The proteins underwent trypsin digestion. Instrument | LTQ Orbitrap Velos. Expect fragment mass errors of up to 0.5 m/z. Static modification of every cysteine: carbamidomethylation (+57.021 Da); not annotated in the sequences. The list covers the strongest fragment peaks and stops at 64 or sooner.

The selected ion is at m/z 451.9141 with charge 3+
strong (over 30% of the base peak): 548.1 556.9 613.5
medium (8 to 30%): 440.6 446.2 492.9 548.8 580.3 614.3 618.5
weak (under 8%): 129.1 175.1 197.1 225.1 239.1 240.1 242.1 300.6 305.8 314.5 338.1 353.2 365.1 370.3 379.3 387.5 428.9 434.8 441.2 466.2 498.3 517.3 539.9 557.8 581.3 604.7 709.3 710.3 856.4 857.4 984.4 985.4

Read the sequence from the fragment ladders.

The 3+ precursor at m/z 451.9141 corresponds to a neutral mass of 1352.720 Da.

From the C-terminus, the y series, with water plus one proton (19.018) as its origin:
y1 175.1: +156.1 = R
y2 338.1: +163.0 = Y
y3 466.2: +128.1 = K/Q
y4 580.3: +114.1 = N
y5 709.3: +129.0 = E
y6 856.4: +147.1 = F
y7 984.4: +128.0 = K/Q
Mass difference, last y ion to MH+: 369.3 = residues left unassigned

The b ladder begins at 1.007 (a proton) and is read from the N-terminus:
b2 242.1: +241.1 = possibly K/Q + L/I
b3 370.3: +128.2 = K/Q
b4 498.3: +128.0 = K/Q

These singly charged ions give only part of the sequence: (241.1 Da)(K/Q)(K/Q)FEN(K/Q)YR.

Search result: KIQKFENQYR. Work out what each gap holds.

KI accounts for the 241.1 gap (calc. 241.179).
Its calculated mass is 1352.720 Da, and the precursor gives 1352.720.

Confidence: 99%
Ions assigned:
175.1 y1
225.1 b2-NH3
242.1 b2
338.1 y2
353.2 b3-NH3
370.3 b3
428.9 y6²⁺
446.2 p-H2O³⁺
466.2 y3
492.9 y7²⁺
498.3 b4
556.9 y8²⁺
580.3 y4
613.5 y9²⁺
709.3 y5
710.3 y5 13C
856.4 y6
857.4 y6 13C
984.4 y7
985.4 y7 13C